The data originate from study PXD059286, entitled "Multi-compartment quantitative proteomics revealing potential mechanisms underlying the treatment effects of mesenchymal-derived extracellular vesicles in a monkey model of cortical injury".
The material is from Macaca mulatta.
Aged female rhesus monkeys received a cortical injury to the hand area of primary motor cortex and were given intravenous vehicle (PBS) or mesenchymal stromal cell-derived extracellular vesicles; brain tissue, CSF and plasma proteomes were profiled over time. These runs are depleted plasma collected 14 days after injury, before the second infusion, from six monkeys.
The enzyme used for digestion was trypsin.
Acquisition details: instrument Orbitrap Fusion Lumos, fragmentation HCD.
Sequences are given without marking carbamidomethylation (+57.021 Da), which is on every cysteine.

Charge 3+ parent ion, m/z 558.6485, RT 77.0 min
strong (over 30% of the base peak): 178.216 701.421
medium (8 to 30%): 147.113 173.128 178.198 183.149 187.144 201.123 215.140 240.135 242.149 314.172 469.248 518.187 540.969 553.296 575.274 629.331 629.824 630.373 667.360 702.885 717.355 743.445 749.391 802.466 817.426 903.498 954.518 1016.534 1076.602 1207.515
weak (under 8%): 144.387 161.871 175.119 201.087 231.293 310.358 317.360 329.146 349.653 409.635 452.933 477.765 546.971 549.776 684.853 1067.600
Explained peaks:
147.113	y1
187.144	y3^2
240.135	b2-H2O
314.172	int IAE
329.146	int AQE
553.296	b5-H2O
667.360	b6-NH3
701.421	y6
802.466	y7
Rank 1: EKIAELSTTAQEIIK, 90%
PTMs: none
Chemical formula: C73H128N18O26
Error: -0.6 ppm
Bonds covered: 4 of 14
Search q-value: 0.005